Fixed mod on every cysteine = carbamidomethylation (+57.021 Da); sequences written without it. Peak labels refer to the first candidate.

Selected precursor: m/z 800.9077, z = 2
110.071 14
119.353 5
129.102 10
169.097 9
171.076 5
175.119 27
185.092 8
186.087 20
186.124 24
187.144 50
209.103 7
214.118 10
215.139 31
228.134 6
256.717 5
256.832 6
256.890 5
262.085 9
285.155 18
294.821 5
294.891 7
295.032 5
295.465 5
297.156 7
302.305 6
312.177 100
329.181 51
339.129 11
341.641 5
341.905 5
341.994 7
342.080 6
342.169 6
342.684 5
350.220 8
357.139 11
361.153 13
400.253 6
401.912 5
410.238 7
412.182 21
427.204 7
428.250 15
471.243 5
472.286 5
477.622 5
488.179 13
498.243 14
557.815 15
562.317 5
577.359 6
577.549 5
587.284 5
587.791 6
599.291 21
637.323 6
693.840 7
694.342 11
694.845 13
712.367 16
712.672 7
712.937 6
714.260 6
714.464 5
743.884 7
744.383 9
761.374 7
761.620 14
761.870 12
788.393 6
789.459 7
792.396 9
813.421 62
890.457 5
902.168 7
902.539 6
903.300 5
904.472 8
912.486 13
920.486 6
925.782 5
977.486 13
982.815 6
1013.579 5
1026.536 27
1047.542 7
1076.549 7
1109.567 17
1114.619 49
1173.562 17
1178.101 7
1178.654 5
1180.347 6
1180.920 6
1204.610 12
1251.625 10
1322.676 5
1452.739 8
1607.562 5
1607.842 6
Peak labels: 175.119 -> y1, 312.177 -> y2, 427.204 -> y3, 498.243 -> y4, 599.291 -> y5, 712.367 -> y6, 813.421 -> y7, 912.486 -> y8, 1026.536 -> y9, 1173.562 -> y10, 587.284 -> y10^2, 693.840 -> y12^2, 215.139 -> b2, 329.181 -> b3, 428.250 -> b4, 788.393 -> b7, 1109.567 -> y10-64, 1322.676 -> y12-64, 410.238 -> b4-18, 187.144 -> a2, 400.253 -> a4, 792.396 -> prec-17^2, 186.124 -> NV-28 internal, 214.118 -> NV internal, 228.134 -> IN internal, 262.085 -> M[+15.9949]N internal, 361.153 -> NVM[+15.9949] internal, 110.071 -> imm(H), 587.791 -> y10^2+i, 694.342 -> y12^2+i, 694.845 -> y12^2+2i
Possible sequences:
- TINVM[+15.9949]NVTLTADHR | 0.99
PTMs: oxidation on M5
Formula: C66H113N21O23S
Backbone bonds with an ion: 12 of 13
Protein: Acetyltransferase component of pyruvate dehydrogenase complex (A0A0F7SEG7)
Protein's organism: Phaffia rhodozyma
Neutral mass: 1599.801 Da
Order taken from the database: T1-I2

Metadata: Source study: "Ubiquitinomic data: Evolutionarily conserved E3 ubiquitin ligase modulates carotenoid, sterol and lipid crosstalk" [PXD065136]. Sample from Phaffia rhodozyma. Experimental condition: strain: CBS 6938; material: cells; time: 12 h culture; extract: K-ε-GG ubiquitin remnant peptide enrichment. Digested with trypsin. Measured on Q Exactive HF-X (HCD).